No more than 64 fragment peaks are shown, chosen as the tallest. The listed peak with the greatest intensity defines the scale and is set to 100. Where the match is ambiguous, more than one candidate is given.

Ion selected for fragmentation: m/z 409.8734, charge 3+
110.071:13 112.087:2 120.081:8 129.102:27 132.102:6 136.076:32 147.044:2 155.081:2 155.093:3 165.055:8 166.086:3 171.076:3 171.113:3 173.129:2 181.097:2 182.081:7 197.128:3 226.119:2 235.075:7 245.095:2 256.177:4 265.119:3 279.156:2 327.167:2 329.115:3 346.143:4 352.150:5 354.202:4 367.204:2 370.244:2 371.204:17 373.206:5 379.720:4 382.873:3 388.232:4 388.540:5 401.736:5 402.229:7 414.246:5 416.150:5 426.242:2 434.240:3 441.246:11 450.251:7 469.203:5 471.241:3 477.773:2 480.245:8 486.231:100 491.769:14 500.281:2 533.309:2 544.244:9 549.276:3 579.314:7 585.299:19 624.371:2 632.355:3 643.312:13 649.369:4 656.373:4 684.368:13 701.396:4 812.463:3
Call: RVDDVVKSM[Oxidation]Y (0.99)
Mods: oxidation on M9
Elemental formula: C52H86N14O18S
Theoretical neutral mass: 1226.5965 Da
Explained intensity: 62%
Bonds covered: 8 of 9
Source protein: Transmembrane protein 98 (TMEM98, Q9Y2Y6)
Residues: 138-147
Order taken from the database: R1-V2
Assignments:
y1	182.08
y2	329.12
y3	416.15
y4	544.24
y5	643.31
b2	256.18
b3	371.20
b4	486.23
b5	585.30
b6	684.37
b7	812.46
b8^2	450.25
y2-CH4SO	265.12
y3-CH4SO	352.15
y4-CH4SO	480.25
y5-CH4SO	579.31
b2-NH3^2	120.08
b4-NH3	469.20
b8-H2O^2	441.25
a6	656.37
p-CH4SO^3	388.54
int. SM[Oxidation]	235.08
Imm-R-NH3	112.09
Imm-Y	136.08

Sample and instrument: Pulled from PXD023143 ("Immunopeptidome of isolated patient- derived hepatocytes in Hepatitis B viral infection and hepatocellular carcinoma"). Derived from Homo sapiens. These peptides were analyzed without prior protease digestion. These are HCD spectra acquired on Orbitrap Fusion Lumos.